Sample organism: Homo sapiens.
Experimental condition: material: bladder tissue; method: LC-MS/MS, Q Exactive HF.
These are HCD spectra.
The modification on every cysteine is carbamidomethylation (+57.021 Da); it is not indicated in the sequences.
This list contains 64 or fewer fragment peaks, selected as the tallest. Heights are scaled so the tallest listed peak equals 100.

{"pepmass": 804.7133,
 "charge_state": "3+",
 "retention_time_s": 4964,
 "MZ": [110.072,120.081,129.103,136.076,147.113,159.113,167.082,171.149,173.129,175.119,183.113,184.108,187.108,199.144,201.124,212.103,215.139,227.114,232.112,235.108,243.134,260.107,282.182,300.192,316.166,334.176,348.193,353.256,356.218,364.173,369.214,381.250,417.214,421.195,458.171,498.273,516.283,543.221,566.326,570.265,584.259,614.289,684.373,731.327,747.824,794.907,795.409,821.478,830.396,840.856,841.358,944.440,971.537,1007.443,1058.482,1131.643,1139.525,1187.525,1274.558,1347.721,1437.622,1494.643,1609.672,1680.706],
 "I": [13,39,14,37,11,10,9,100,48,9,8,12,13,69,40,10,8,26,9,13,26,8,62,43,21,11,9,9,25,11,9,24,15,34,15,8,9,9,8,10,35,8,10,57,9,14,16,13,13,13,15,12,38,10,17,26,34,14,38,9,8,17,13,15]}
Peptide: VVTVFSVADGYSENNVFYGHHA (99%)
Theoretical neutral mass: 2411.1182 Da
Intensity explained: 70%
Species: Homo sapiens
Precursor neutral mass: 2411.118 Da
Interpreted peaks:
mz,ion
227.11,y2
364.17,y3
421.20,y4
584.26,y5
731.33,y6
830.40,y7
944.44,y8
1058.48,y9
1187.53,y10
1274.56,y11
1437.62,y12
1494.64,y13
747.82,y13++
1609.67,y14
1680.71,y15
840.86,y15++
1007.44,y18++
199.14,b2
300.19,b3
282.18,b3-H2O
381.25,b4-H2O
171.15,a2
159.11,int SV-CO
173.13,int VT-CO
183.11,int VT-H2O
187.11,int SV
201.12,int VT
235.11,int FS
316.17,int VFS-H2O
334.18,int VFS
348.19,int TVF
110.07,imm. H
120.08,imm. F
136.08,imm. Y
841.36,y15++ isotope